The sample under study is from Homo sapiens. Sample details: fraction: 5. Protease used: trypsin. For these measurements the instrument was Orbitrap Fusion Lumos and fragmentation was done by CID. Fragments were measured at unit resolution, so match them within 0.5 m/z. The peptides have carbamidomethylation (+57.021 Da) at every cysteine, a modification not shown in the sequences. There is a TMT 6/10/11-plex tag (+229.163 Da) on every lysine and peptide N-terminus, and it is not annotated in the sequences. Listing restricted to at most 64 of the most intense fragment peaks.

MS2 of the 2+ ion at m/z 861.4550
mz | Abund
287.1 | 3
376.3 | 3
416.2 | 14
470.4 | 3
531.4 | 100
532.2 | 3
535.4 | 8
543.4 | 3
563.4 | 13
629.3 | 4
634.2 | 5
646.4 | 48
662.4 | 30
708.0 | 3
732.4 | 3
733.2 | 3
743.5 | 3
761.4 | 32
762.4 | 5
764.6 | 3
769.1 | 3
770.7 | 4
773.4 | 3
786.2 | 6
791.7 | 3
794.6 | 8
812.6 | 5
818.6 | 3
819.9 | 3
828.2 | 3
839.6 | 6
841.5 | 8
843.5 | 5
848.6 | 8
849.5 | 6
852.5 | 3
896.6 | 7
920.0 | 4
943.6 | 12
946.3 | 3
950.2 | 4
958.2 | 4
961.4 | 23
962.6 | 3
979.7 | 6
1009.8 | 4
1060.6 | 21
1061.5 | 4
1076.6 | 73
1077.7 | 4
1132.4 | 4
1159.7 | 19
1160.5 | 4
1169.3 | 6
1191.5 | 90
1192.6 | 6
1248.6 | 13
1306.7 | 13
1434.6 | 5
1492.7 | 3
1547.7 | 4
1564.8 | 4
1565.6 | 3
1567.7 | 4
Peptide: GEFVVSLDDGWIR
Probability correct: 0.99
Modifications: only the fixed ones
Formula: C76[13C]4H121N18[15N]O23
Monoisotopic mass: 1720.8987 Da
Precursor mass error: -1.9 ppm
Cleavages seen: 10 of 12
Measured neutral mass: 1720.895 Da
Labelled peaks:
531.4 y4
646.4 y5
1060.6 y9
1159.7 y10
1306.7 y11
287.1 b1
416.2 b2
563.4 b3
662.4 b4
848.6 b6
1076.6 b8
1191.5 b9
1248.6 b10
1434.6 b11
1547.7 b12
629.3 y5-17
535.4 a3
634.2 a4
761.4 y6 or b5
943.6 b7-18 or y8-18
961.4 y8 or b7
852.5 parent-18^2
532.2 y4 isotope
1061.5 y9 isotope
1077.7 b8 isotope
1192.6 b9 isotope